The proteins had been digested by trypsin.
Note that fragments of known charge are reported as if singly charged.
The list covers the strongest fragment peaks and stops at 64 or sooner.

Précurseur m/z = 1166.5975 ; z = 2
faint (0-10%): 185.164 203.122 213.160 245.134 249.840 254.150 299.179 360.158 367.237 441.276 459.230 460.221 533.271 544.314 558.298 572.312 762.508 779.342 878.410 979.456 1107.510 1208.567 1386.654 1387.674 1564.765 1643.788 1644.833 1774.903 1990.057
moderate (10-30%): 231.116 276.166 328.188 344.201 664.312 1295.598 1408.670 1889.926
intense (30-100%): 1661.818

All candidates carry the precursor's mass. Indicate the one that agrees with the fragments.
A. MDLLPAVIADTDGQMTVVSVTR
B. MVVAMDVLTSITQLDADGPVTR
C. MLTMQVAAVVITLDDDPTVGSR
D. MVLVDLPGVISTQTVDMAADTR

Selected: D, MVLVDLPGVISTQTVDMAADTR.

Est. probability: 0.99
Peak assignments: 185.164 = int. VL-CO; 203.122 = a2; 213.160 = int. VL; 231.116 = b2; 254.150 = int. PGV; 276.166 = y2; 328.188 = int. LVD; 344.201 = b3; 367.237 = int. LPGV; 533.271 = y5; 558.298 = b5; 664.312 = y6; 779.342 = y7; 878.410 = y8; 979.456 = y9; 1107.510 = y10; 1208.567 = y11; 1295.598 = y12; 1408.670 = y13; 1564.765 = y15; 1643.788 = y16-H2O; 1661.818 = y16; 1774.903 = y17; 1889.926 = y18